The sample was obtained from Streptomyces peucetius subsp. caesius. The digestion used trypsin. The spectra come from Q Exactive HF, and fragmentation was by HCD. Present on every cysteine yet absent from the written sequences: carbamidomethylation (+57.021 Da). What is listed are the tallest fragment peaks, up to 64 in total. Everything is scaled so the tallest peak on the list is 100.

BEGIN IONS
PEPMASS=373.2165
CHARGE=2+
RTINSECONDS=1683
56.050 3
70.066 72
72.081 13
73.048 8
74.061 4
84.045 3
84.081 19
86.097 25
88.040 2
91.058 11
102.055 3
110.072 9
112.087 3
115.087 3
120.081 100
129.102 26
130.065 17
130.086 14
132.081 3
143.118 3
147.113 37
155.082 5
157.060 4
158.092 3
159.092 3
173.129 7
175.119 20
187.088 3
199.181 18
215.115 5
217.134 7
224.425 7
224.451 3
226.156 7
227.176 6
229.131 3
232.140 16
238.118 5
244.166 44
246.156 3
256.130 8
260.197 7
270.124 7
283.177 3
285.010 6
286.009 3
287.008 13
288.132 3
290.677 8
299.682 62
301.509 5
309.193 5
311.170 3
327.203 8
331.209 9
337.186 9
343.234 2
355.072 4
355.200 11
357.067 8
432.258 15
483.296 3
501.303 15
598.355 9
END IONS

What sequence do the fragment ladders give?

Precursor neutral mass is 744.418 Da (m/z 373.2165, charge state 2+).

For the y series, read from the C-terminus and start from water plus a proton (19.018):
y1 147.113: +128.095 = K
y2 244.166: +97.053 = P
y3 343.234: +99.068 = V
y5 501.303: +158.069 = a mass that would fit A + S, or G + T
y6 598.355: +97.052 = P
Remaining mass between the last y ion and MH+: 147.07 = F

These singly charged ions give only part of the sequence: FP(158.069 Da)VPK.

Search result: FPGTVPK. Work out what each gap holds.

GT weighs 158.069, for the gap of 158.069.
Whole peptide: calculated 744.417 Da, measured 744.418.

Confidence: firm
Peak labels:
- imm P, 70.066
- imm V, 72.081
- imm T, 74.061
- imm K-NH3, 84.081
- imm F, 120.081
- y1-H2O, 129.102
- y1-NH3, 130.086
- y1, 147.113
- internal PG, 155.082
- a2, 217.134
- y2-H2O, 226.156
- internal PGT-H2O, 238.118
- y2, 244.166
- internal PGT, 256.130
- y6-H2O^2, 290.677
- y6^2, 299.682
- y3, 343.234
- internal PGTV, 355.200
- y5-H2O, 483.296
- y5, 501.303
- y6, 598.355